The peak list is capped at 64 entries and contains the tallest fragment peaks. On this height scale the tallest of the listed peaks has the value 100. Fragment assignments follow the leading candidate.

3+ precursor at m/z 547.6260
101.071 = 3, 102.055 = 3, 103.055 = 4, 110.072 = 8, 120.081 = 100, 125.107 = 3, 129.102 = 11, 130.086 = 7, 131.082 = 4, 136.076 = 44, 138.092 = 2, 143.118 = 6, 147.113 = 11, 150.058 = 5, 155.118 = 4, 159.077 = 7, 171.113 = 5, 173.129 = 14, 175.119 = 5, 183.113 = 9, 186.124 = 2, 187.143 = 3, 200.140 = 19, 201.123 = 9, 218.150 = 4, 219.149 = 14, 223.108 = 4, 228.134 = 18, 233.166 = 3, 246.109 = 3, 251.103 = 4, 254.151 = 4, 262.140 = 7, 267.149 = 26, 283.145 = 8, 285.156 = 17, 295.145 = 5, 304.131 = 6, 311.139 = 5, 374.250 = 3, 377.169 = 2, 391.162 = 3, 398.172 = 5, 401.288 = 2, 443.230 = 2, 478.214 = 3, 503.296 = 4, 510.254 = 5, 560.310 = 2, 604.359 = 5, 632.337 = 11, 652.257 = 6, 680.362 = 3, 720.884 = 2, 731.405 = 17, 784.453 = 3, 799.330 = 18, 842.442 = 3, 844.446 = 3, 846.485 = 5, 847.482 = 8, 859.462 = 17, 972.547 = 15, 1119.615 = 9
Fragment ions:
  147.113 y1
  374.250 y3
  503.296 y4
  632.337 y5
  731.405 y6
  859.462 y7
  972.547 y8
  1119.615 y9
  560.310 y9^2+
  720.884 y12^2+
  201.123 b2
  129.102 y1-18
  130.086 y1-17
  842.442 y7-17
  183.113 b2-18
  254.151 b3-18
  173.129 a2
  131.082 internal SA-28
  159.077 internal SA
  200.140 internal QV-28
  223.108 internal SY-28
  228.134 internal QV
  246.109 internal SAS
  251.103 internal SY
  283.145 internal YF-28
  311.139 internal YF
  398.172 internal SYF
  101.071 immonium Q
  102.055 immonium E
  120.081 immonium F
  136.076 immonium Y
Interpretation: LSASYFLQVEEARK [99%]
Modified residues: none | Calculated monoisotopic mass: 1639.8570 Da | Precursor mass error: -0.5 ppm | Explained intensity: 66% | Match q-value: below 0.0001 | Taxon: Bacillus subtilis | Observed mass: 1639.856 Da | Order not shown by the fragments: L1-S2, A3-Y5, A12-R13

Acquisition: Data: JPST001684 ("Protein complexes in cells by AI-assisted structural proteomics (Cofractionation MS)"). The material is from Bacillus subtilis subsp. subtilis str. 168. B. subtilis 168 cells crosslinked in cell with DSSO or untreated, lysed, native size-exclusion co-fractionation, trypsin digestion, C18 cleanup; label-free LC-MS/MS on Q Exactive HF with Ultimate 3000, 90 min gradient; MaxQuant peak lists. Enzymatic digestion was performed using trypsin.